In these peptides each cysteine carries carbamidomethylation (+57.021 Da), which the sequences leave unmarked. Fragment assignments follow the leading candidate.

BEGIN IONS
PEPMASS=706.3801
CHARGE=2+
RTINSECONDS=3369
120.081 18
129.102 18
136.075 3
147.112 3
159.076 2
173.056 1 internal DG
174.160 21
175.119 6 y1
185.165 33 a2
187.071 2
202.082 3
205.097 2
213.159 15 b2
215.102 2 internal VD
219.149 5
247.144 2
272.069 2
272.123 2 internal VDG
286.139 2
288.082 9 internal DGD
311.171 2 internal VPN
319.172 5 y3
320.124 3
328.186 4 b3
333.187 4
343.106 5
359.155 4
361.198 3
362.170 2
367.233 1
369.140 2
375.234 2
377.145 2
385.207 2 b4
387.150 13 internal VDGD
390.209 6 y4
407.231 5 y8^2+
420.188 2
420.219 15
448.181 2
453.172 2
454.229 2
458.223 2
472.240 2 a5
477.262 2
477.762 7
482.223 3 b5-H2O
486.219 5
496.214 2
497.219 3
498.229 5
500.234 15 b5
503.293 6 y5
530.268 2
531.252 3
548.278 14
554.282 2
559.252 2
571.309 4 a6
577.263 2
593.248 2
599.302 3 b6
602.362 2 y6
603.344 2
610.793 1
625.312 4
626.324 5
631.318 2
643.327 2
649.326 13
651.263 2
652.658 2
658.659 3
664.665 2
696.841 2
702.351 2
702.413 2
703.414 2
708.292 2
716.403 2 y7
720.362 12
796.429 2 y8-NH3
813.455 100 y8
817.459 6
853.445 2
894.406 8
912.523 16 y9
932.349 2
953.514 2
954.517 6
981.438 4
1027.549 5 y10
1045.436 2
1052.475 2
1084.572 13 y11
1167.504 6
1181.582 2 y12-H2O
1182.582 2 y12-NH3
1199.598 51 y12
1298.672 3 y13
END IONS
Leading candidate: IVDGDVPNVLAGSR [99%]
PTMs: none
Molecular formula: C60H102N18O21
Monoisotopic mass: 1410.7467 Da
Explained intensity: 55%
Cleavages seen: 12 of 13
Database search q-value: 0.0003
Organism: Candida albicans
Observed mass: 1410.746 Da
Another precursor seems to contribute: FVDASPTGYDWR, 2+, precursor 707.33. Ions: b2 (247.144); y2 (361.198); b3 (362.170); y7 (894.406); y8 (981.438); y9 (1052.475); y10 (1167.504)

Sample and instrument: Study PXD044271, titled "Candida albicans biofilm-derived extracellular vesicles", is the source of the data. Origin (species): Candida albicans. Experimental condition: strain: SC5314; material: biofilm-derived extracellular vesicles; medium: RPMI 1640 with HEPES; time: 48 h biofilm growth. The sample was digested using trypsin. Mass spectrometer used: Q Exactive HF.